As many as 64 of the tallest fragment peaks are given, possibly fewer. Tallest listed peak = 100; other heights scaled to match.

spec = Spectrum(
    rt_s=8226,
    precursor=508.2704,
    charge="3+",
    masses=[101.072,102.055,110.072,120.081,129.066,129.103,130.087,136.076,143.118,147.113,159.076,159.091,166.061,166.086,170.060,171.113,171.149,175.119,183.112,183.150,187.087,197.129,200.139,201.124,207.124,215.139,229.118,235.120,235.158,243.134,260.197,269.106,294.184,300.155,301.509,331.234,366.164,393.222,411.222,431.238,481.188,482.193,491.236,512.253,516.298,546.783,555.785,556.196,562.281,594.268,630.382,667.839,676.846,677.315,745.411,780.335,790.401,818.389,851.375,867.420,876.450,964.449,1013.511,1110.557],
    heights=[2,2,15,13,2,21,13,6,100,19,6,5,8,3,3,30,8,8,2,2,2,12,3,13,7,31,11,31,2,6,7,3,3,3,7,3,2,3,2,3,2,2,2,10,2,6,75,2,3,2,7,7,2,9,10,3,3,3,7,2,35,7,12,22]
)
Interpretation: AVEIPHMDIE[+57.0215]ALK
P(correct): 70%
Could also be: none found
Measured neutral mass: 1521.789 Da
Explained peaks:
immonium E	102.055
immonium H	110.072
y1-H2O	129.103
y1-NH3	130.087
a2	143.118
y1	147.113
b2	171.113
int VE-CO	201.124
int PH-CO	207.124
int EI-CO	215.139
int VE	229.118
int PH	235.120
int EI	243.134
y2	260.197
int HM	269.106
b3	300.155
y3	331.234
int PHMD	481.188
y9-H2O(2+)	546.783
y9(2+)	555.785
int PHMDI	594.268
y5	630.382
y11-H2O(2+)	667.839
y11(2+)	676.846
y6	745.411
int PHMDIE[+57.0215]	780.335
y7	876.450
y8	1013.511
y9	1110.557

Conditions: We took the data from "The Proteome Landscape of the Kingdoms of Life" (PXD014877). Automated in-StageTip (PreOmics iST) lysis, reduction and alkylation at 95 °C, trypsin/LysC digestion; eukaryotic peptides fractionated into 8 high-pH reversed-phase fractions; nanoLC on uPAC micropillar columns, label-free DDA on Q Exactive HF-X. Sample details: organism: Gallus gallus; fraction: high-pH fraction 7. The sample was digested using trypsin. MS/MS fragmentation: HCD.